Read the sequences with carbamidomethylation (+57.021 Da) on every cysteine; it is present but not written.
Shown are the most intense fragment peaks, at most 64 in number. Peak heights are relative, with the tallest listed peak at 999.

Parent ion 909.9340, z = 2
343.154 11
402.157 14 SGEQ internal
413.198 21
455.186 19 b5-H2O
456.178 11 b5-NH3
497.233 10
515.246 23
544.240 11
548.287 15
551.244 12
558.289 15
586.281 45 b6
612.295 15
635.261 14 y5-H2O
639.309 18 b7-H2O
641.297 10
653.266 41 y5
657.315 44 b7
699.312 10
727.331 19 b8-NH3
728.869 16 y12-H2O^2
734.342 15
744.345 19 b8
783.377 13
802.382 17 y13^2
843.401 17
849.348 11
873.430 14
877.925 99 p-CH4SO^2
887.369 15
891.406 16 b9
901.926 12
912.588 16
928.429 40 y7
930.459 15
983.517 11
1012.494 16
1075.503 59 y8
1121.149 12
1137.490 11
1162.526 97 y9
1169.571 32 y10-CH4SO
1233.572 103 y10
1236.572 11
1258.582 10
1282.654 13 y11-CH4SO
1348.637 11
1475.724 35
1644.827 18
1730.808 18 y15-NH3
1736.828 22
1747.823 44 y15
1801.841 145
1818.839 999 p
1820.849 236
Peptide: ASGEQLASFFKTEM[Oxidation]EK, highly likely, 90%
Calculated mass: 1817.8506 Da | Bonds covered: 7 of 15 | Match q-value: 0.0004 | Measured neutral mass: 1817.853 Da

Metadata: The digest was prepared with trypsin. Mass spectrometer used: timsTOF Pro.